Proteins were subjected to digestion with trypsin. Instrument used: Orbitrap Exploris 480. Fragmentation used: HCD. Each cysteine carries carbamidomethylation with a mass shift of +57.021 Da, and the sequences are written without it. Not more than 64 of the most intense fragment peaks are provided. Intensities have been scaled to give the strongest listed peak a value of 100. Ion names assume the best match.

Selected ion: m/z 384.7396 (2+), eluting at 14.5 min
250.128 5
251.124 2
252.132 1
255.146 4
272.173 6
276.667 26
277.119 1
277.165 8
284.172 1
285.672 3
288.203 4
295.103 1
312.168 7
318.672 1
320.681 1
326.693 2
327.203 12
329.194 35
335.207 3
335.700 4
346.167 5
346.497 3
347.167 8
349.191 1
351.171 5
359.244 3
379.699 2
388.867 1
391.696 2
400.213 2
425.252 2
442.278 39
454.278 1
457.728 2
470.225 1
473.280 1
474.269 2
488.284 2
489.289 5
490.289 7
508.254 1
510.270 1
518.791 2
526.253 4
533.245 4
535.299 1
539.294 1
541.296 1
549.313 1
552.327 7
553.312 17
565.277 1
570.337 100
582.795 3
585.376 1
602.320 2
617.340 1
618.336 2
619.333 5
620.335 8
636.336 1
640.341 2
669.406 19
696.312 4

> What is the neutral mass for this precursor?
Multiplying (m/z − 1.00728) by 2 gives a neutral mass of 767.465 Da.

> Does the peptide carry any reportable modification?
No.

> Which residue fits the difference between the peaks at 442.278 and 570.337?
The interval measures 128.059 and matches glutamine (Q), residue mass 128.059.

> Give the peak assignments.
m/z 570.337: y5
m/z 442.278: y4
m/z 329.194: y3
m/z 669.406: y6
m/z 553.312: y5-NH3
m/z 327.203: b3
m/z 312.168: y3-NH3
m/z 272.173: y2
m/z 255.146: y2-NH3
m/z 285.672: y5++
m/z 335.207: y6++
m/z 425.252: y4-NH3
m/z 326.693: y6-NH3++

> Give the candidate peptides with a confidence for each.
VVQIGPR
Confidence: confident, 99%